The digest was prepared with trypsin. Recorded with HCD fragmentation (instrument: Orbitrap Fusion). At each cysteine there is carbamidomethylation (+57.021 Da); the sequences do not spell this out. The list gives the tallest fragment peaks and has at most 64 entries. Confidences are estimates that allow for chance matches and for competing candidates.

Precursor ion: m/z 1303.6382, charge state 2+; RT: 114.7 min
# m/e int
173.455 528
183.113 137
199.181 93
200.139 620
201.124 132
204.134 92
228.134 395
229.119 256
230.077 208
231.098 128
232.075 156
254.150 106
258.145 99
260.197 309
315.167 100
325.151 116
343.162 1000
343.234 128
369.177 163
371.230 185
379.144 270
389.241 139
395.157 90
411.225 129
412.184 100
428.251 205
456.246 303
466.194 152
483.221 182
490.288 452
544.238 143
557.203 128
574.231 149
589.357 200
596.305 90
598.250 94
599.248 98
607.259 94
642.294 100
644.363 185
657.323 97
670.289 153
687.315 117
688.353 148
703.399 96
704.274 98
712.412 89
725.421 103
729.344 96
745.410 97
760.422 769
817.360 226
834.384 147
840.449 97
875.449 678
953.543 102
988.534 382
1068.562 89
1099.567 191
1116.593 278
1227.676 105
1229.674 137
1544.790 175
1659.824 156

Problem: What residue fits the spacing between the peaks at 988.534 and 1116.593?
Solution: Here the gap is 128.059, a match for glutamine (Q) with its residue mass of 128.059.

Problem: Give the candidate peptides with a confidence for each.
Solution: LDNLCAFLDSNNLQIDGNVTEIK
Reliability: 99%
Runners-up: nothing close

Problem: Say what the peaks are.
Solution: 200.139 internal NL-CO, 201.124 a2+, 228.134 internal NL, 229.119 b2+, 230.077 internal DN, 231.098 internal TE, 232.075 internal CA, 260.197 y2+, 315.167 a3+, 325.151 b3-H2O+, 343.162 b3+, 371.230 y3-H2O+, 379.144 internal CAF, 389.241 y3+, 428.251 a4+, 456.246 b4+, 490.288 y4+, 589.357 y5+, 599.248 b5-NH3+, 670.289 b6-NH3+, 687.315 b6+, 703.399 y6+, 760.422 y7+, 817.360 b7-NH3+, 834.384 b7+, 875.449 y8+, 988.534 y9+, 1099.567 y10-NH3+, 1116.593 y10+, 1229.674 y11+, 1544.790 y14+, 1659.824 y15+

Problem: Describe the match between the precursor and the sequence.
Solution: theoretical_mz=1303.6420; error=-2.9 ppm.